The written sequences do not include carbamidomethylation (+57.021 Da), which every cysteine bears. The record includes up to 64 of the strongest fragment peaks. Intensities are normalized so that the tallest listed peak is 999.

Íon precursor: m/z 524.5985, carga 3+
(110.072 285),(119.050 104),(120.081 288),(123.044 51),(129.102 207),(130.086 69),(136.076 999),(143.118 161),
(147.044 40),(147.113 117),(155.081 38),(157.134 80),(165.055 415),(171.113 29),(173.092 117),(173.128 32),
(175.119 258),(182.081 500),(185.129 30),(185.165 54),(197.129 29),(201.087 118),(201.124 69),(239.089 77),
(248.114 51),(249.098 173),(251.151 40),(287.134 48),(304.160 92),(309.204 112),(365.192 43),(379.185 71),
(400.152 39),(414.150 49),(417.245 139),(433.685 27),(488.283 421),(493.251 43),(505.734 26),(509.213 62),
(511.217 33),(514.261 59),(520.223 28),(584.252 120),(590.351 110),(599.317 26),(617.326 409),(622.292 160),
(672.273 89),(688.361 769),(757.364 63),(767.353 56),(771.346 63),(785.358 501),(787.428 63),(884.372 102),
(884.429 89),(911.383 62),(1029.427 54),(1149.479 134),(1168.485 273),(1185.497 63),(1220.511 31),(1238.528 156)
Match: IGGHGAEYVAEALER
How sure: 0.99
Error: -0.2 ppm | Backbone bonds with an ion: 11 of 14 | Protein match: Alpha-globin (Hbat1, A8DUV1) | Protein positions: 18-32
Annotation:
(110.072 285) H immonium,(119.050 104) ?,(120.081 288) ?,(123.044 51) ?,(129.102 207) ?,(130.086 69) ?,(136.076 999) Y immonium,(143.118 161) a2,
(147.044 40) ?,(147.113 117) ?,(155.081 38) ?,(157.134 80) internal AL-CO,(165.055 415) ?,(171.113 29) b2,(173.092 117) internal AE-CO,(173.128 32) ?,
(175.119 258) y1,(182.081 500) ?,(185.129 30) internal AL,(185.165 54) ?,(197.129 29) ?,(201.087 118) internal AE,(201.124 69) ?,(239.089 77) ?,
(248.114 51) ?,(249.098 173) ?,(251.151 40) ?,(287.134 48) y2-NH3,(304.160 92) y2,(309.204 112) ?,(365.192 43) b4,(379.185 71) ?,
(400.152 39) ?,(414.150 49) ?,(417.245 139) y3,(433.685 27) ?,(488.283 421) y4,(493.251 43) b6,(505.734 26) ?,(509.213 62) ?,
(511.217 33) ?,(514.261 59) ?,(520.223 28) ?,(584.252 120) ?,(590.351 110) ?,(599.317 26) y5-H2O,(617.326 409) y5,(622.292 160) b7,
(672.273 89) ?,(688.361 769) y6,(757.364 63) a8,(767.353 56) b8-H2O,(771.346 63) ?,(785.358 501) b8,(787.428 63) y7,(884.372 102) ?,
(884.429 89) b9,(911.383 62) ?,(1029.427 54) ?,(1149.479 134) ?,(1168.485 273) ?,(1185.497 63) ?,(1220.511 31) ?,(1238.528 156) ?

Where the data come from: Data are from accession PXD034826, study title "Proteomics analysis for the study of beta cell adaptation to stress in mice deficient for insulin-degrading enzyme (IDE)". The specimen is from Mus musculus. Sample conditions: strain: NOD; material: pancreatic islets. Enzymatic digestion was performed using trypsin. The instrument was timsTOF. Fragment m/z values are singly charged equivalents where a charge could be assigned, and as recorded otherwise.